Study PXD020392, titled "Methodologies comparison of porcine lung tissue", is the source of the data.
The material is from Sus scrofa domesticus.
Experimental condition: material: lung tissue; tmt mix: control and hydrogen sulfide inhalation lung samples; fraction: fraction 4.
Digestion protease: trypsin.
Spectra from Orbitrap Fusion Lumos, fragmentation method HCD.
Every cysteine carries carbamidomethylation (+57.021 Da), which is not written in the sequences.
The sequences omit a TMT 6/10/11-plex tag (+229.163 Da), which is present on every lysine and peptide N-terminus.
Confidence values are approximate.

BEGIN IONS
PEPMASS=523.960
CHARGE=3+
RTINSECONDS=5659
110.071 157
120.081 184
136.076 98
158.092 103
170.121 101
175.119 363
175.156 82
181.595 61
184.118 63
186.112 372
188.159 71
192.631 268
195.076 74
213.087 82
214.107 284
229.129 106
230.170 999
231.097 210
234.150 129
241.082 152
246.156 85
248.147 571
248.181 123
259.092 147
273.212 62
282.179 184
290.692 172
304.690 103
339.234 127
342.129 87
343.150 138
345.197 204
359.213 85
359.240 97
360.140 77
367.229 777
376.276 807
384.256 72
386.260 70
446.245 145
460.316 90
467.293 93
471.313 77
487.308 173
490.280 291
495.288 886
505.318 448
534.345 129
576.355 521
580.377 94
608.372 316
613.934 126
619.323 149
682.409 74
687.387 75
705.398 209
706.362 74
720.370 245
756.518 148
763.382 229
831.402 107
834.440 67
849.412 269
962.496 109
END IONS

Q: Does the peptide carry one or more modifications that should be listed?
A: Negative.

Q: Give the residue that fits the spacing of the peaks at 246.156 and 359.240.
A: That is a gap of 113.084, so it matches leucine or isoleucine (L/I) (residue mass 113.084).

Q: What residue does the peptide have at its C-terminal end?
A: Arginine, written R.

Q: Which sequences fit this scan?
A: HQLLETEMLAR
Est. probability: 99%

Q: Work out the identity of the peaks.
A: 110.071 = imm(H), 158.092 = y1-NH3, 175.119 = y1, 184.118 = b1^2, 229.129 = y2-NH3, 230.170 = cleaved tag, 246.156 = y2, 248.147 = b2^2, 304.690 = b3^2, 339.234 = a1, 342.129 = ETE-H2O internal, 359.240 = y3, 360.140 = ETE internal, 367.229 = b1, 467.293 = a2, 490.280 = y4, 495.288 = b2, 580.377 = a3, 608.372 = b3, 619.323 = y5, 720.370 = y6, 831.402 = y7-H2O, 849.412 = y7, 962.496 = y8

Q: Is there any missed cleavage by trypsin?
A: No missed cleavages.

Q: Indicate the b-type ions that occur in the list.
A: b1, b2 and b3.